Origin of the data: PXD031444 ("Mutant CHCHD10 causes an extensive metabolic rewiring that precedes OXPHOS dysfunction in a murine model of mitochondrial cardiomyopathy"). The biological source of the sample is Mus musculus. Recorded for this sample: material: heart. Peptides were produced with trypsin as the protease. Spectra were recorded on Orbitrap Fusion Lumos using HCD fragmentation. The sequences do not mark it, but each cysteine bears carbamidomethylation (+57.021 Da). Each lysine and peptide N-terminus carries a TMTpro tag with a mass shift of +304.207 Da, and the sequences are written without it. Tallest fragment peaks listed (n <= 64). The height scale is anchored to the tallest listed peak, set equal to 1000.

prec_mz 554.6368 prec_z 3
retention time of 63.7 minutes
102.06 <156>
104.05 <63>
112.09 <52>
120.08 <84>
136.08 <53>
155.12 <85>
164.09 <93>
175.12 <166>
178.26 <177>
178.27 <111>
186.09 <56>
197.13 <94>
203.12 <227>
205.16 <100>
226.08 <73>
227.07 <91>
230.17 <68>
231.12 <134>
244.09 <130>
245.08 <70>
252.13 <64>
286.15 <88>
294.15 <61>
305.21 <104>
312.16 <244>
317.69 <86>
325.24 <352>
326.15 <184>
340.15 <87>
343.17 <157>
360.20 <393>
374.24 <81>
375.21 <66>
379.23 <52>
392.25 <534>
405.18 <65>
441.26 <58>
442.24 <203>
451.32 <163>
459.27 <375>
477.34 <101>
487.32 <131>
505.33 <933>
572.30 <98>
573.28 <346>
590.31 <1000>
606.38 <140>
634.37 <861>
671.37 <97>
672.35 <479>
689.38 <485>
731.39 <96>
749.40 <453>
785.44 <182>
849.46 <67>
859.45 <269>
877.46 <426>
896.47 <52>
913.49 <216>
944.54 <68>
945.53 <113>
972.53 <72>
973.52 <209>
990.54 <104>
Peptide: not identified